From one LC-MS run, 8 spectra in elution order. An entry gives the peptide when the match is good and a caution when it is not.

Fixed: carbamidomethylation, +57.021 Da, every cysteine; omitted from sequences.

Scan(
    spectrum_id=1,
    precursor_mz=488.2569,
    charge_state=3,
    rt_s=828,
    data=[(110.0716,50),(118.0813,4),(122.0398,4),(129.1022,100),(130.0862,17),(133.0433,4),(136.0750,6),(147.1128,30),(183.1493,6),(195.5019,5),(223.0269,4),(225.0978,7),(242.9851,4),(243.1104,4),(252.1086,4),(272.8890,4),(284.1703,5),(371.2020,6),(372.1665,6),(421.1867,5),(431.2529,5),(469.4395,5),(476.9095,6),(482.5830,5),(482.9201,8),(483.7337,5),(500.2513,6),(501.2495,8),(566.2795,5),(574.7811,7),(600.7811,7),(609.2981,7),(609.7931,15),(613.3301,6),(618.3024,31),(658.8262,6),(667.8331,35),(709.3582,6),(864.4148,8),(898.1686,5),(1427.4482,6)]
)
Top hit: KVSFHNHLESHK (99%)
What each peak is: [(110.0716, "immonium H"), (129.1022, "y1-18"), (130.0862, "y1-17"), (147.1128, "y1"), (225.0978, "SH internal"), (252.1086, "HN internal"), (284.1703, "y2"), (371.2020, "y3"), (372.1665, "SFH internal"), (482.5830, "prec-17^3"), (482.9201, "prec-17^3+i"), (500.2513, "y4"), (501.2495, "y8^2"), (566.2795, "y9-17^2"), (574.7811, "y9^2"), (609.2981, "y10-18^2"), (609.7931, "y10-17^2"), (613.3301, "y5"), (618.3024, "y10^2"), (658.8262, "b11^2"), (667.8331, "y11^2")]

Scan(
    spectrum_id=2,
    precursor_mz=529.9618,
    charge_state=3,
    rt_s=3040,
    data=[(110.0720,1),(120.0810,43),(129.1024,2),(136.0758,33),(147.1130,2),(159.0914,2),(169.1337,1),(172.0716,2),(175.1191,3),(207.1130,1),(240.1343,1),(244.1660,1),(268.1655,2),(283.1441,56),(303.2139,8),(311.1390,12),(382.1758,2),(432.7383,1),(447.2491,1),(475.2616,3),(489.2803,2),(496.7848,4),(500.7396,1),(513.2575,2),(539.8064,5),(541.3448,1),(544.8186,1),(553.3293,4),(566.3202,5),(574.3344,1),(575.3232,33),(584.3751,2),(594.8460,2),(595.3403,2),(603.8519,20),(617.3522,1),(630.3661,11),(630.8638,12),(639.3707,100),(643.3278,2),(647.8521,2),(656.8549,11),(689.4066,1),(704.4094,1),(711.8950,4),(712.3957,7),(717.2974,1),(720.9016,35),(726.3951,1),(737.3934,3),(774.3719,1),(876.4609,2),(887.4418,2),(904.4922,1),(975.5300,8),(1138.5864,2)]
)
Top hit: FYATLVRYVGDRK (99%)
What each peak is: [(120.0810, "immonium F"), (129.1024, "y1-18"), (136.0758, "immonium Y"), (147.1130, "y1"), (283.1441, "a2"), (303.2139, "y2"), (311.1390, "b2"), (382.1758, "b3"), (447.2491, "y7^2"), (475.2616, "y4"), (496.7848, "y8^2"), (544.8186, "y9-17^2"), (553.3293, "y9^2"), (574.3344, "y5"), (594.8460, "y10-18^2"), (595.3403, "y10-17^2"), (603.8519, "y10^2"), (630.3661, "y11-18^2"), (630.8638, "y11-18^2+i"), (639.3707, "y11^2"), (643.3278, "b11^2"), (711.8950, "y12-18^2"), (712.3957, "y12-18^2+i"), (720.9016, "y12^2"), (737.3934, "y6"), (876.4609, "y7-17"), (975.5300, "y8-17")]

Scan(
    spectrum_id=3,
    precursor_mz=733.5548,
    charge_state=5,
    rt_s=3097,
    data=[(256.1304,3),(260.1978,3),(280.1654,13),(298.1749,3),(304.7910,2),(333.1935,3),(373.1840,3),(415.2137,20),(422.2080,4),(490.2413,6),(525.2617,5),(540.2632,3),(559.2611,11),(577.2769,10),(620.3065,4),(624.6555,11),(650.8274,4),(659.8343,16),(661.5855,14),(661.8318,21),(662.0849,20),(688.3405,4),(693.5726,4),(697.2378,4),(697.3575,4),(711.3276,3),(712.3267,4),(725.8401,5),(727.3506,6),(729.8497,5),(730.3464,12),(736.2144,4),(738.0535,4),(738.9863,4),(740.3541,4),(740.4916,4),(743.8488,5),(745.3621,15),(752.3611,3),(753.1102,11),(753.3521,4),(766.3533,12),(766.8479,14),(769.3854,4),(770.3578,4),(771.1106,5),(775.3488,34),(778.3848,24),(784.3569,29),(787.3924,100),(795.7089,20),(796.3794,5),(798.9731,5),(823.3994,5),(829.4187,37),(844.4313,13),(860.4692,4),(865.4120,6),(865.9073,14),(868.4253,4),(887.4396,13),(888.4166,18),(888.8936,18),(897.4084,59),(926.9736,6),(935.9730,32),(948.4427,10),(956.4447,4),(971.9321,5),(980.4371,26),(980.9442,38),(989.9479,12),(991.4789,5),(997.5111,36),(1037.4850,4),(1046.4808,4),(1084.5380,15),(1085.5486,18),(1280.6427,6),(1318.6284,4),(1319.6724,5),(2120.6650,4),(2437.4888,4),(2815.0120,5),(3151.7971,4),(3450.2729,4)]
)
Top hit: EGPVGPHRM[Oxidation]QNGFGSPEPSLPGTPHSPAPPSGGTWK (90%)
What each peak is: [(256.1304, "a3"), (280.1654, "PSL-18 internal"), (298.1749, "PSL internal"), (333.1935, "y2"), (415.2137, "y8^2"), (422.2080, "b5-18"), (490.2413, "PGTPH internal"), (525.2617, "y16^3"), (650.8274, "y13-18^2"), (659.8343, "y13^2"), (712.3267, "b13^2"), (729.8497, "y15-18^2"), (730.3464, "y15-17^2"), (775.3488, "b15-18^2"), (778.3848, "y16-18^2"), (784.3569, "b15^2"), (787.3924, "y16^2"), (829.4187, "y8"), (887.4396, "y18^2"), (888.8936, "b17-17^2"), (897.4084, "b17^2"), (926.9736, "y19-18^2"), (935.9730, "y19^2"), (980.4371, "b19-18^2"), (980.9442, "b19-17^2"), (991.4789, "y20-18^2"), (997.5111, "y10"), (1037.4850, "b20-17^2"), (1084.5380, "y11"), (1085.5486, "y11+i")]

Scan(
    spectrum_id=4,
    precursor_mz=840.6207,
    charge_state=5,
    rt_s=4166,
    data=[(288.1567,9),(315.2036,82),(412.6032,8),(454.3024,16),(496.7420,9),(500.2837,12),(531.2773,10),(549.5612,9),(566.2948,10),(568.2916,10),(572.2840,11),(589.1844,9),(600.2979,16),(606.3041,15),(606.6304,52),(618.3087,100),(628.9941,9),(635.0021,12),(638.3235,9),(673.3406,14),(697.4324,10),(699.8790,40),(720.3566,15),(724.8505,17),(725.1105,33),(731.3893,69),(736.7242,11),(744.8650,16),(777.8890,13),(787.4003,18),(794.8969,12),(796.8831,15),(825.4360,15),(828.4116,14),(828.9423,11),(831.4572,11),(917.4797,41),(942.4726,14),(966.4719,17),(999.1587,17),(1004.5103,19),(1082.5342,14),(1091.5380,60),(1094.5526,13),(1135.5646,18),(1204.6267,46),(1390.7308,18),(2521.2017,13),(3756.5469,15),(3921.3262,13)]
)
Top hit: SSLFHQGGRSSTFLSHSISNQANVHQSVISSWLSTDPAK isolated at M+1 (35%) / SSLFHQGGRSSTFLSHSISN[Deamidated]QANVHQSVISSWLSTDPAK (15%) / SSLFHQGGRSSTFLSHSISNQAN[Deamidated]VHQSVISSWLSTDPAK (15%) / SSLFHQGGRSSTFLSHSISNQ[Deamidated]ANVHQSVISSWLSTDPAK (10%)
What each peak is (first sequence): [(288.1567, "b3"), (315.2036, "y3"), (531.2773, "y5"), (572.2840, "b5"), (600.2979, "y6-18"), (606.3041, "b17^3"), (618.3087, "y6"), (731.3893, "y7"), (744.8650, "b14-17^2"), (796.8831, "b15^2"), (828.4116, "y15^2"), (917.4797, "y8"), (1004.5103, "y9"), (1082.5342, "y20-18^2"), (1091.5380, "y10"), (1094.5526, "b31^3"), (1204.6267, "y11"), (1390.7308, "y13")]

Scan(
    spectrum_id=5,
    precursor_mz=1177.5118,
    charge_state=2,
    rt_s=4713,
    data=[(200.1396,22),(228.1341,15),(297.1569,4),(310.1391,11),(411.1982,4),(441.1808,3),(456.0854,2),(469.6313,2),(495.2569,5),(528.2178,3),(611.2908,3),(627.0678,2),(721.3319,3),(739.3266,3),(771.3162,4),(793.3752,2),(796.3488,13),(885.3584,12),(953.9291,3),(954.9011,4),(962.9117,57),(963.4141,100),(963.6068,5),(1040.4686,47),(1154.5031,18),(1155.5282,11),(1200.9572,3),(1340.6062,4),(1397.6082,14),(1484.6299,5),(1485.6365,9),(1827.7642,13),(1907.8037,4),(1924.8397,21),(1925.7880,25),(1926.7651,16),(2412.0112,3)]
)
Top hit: NISNPPDMSGWNPFGEDNFSK isolated at M+1 (90%)
What each peak is: [(200.1396, "a2"), (228.1341, "b2"), (297.1569, "b3-18"), (310.1391, "PPD internal"), (411.1982, "b4-18"), (441.1808, "PPDM internal"), (495.2569, "y4"), (739.3266, "y6"), (796.3488, "y7"), (962.9117, "y17^2"), (963.4141, "y17^2+i"), (1040.4686, "y9"), (1154.5031, "y10"), (1397.6082, "y12"), (1484.6299, "y13"), (1485.6365, "y13+i"), (1827.7642, "y16"), (1907.8037, "y17-17")]

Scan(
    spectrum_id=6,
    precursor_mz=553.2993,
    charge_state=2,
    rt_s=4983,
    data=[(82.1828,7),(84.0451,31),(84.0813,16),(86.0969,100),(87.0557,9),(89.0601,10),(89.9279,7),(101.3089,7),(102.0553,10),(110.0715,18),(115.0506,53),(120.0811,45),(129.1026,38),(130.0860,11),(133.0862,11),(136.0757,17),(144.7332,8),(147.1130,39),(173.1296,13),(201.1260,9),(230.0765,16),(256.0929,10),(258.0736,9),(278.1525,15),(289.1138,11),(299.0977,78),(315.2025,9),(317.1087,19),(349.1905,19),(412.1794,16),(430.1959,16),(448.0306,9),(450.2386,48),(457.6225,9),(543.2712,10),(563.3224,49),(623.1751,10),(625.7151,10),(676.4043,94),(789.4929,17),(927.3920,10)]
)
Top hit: [Carbamyl]-ADSLLLTAMK (99%)
What each peak is: [(84.0813, "immonium K-17"), (86.0969, "immonium L/I"), (87.0557, "a1"), (115.0506, "b1"), (129.1026, "y1-18"), (130.0860, "y1-17"), (147.1130, "y1"), (230.0765, "b2"), (278.1525, "y2"), (289.1138, "a3"), (299.0977, "b3-18"), (317.1087, "b3"), (349.1905, "y3"), (412.1794, "b4-18"), (430.1959, "b4"), (450.2386, "y4"), (543.2712, "b5"), (563.3224, "y5"), (676.4043, "y6"), (789.4929, "y7")]

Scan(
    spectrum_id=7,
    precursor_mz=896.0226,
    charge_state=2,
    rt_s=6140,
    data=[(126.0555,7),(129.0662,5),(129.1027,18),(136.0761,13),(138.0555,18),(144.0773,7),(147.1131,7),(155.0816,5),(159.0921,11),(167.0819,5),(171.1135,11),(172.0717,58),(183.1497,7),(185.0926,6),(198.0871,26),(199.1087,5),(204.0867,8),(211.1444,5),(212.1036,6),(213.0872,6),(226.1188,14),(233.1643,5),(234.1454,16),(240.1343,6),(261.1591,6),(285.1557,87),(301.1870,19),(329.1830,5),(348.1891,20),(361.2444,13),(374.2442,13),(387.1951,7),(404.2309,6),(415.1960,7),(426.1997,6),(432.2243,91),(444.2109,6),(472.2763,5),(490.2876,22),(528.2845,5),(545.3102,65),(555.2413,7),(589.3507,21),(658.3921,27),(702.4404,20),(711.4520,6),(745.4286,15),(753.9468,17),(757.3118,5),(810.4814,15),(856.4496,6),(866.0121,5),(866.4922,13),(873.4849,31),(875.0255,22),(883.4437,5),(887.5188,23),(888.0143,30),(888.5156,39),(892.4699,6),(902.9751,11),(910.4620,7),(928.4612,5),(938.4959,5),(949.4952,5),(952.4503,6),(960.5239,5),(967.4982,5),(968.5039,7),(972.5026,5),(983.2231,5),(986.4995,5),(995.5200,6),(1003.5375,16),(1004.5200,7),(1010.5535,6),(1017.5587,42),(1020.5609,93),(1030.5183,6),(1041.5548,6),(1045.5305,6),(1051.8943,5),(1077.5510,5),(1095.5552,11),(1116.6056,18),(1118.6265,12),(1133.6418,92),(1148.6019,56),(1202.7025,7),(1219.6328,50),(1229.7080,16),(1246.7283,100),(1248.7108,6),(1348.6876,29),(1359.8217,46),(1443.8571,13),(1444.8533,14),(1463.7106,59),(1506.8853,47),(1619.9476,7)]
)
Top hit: [Carbamyl]-QIFILLFQRLQNSK (99%)
What each peak is: [(129.1027, "y1-18"), (144.0773, "a1"), (147.1131, "y1"), (172.0717, "b1"), (233.1643, "IF-28 internal"), (234.1454, "y2"), (261.1591, "IF internal"), (285.1557, "b2"), (348.1891, "y3"), (374.2442, "IFI internal"), (404.2309, "a3"), (415.1960, "b3-17"), (432.2243, "b3"), (528.2845, "b4-17"), (545.3102, "b4"), (658.3921, "b5"), (745.4286, "y6"), (753.9468, "y12^2"), (810.4814, "y13^2"), (856.4496, "y7-17"), (873.4849, "y7"), (887.5188, "prec-17^2"), (888.0143, "prec-17^2+i"), (888.5156, "prec-17^2+2i"), (1003.5375, "y8-17"), (1020.5609, "y8"), (1116.6056, "y9-17"), (1133.6418, "y9"), (1202.7025, "b9"), (1229.7080, "y10-17"), (1246.7283, "y10"), (1359.8217, "y11"), (1443.8571, "b11"), (1444.8533, "b11+i"), (1506.8853, "y12"), (1619.9476, "y13")]

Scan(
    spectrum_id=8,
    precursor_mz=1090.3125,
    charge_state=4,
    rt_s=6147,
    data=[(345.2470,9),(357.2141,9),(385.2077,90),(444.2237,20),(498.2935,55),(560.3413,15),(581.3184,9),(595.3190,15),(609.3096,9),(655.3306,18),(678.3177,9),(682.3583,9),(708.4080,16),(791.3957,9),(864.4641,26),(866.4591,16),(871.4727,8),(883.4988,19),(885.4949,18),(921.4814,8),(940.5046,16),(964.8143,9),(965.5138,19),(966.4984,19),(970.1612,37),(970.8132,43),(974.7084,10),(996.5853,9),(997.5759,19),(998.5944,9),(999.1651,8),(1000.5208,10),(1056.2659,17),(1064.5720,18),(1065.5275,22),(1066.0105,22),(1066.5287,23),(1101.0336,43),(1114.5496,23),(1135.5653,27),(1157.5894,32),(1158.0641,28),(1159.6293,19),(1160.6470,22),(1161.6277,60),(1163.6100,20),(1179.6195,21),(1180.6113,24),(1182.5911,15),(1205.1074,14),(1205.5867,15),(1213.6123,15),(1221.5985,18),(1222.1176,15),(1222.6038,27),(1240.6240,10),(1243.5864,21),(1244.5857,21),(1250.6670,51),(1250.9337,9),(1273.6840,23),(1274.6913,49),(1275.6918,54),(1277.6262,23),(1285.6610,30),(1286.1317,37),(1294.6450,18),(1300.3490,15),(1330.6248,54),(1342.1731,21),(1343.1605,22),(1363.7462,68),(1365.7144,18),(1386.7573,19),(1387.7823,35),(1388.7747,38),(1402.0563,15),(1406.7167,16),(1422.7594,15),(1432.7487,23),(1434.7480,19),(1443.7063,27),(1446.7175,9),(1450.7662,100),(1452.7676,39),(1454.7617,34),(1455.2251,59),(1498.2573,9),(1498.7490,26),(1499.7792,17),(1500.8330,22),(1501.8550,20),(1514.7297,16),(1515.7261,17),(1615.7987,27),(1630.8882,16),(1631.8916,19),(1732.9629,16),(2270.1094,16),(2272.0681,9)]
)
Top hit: [Carbamyl]-LASFFLSRVDALSPQLQQLACECYSRLPSLGAGFSQGLK (90%)
What each peak is: [(444.2237, "b4-18"), (581.3184, "y12^2"), (595.3190, "PQLQQ internal"), (609.3096, "b5"), (708.4080, "PQLQQL internal"), (791.3957, "b7-18"), (864.4641, "y9"), (965.5138, "b8"), (970.1612, "y26^3"), (999.1651, "y27^3"), (1064.5720, "b9"), (1065.5275, "y19^2"), (1066.5287, "b27^3"), (1101.0336, "y20^2"), (1157.5894, "y21^2"), (1161.6277, "y12"), (1179.6195, "b10"), (1221.5985, "y22^2"), (1250.6670, "b11"), (1274.6913, "y13"), (1275.6918, "y13+i"), (1342.1731, "y24^2"), (1363.7462, "b12"), (1432.7487, "b13-18"), (1450.7662, "b13"), (1498.2573, "y27^2"), (1498.7490, "y27^2+i"), (1500.8330, "y15-17")]

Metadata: The sample is from Homo sapiens. Sample conditions: strain: U2OS; treatment: hydroxyurea; time: 2 h; extract: His10-SUMO-2 conjugate purification (denaturing). Digestion of the proteins employed trypsin. Fragmentation = HCD.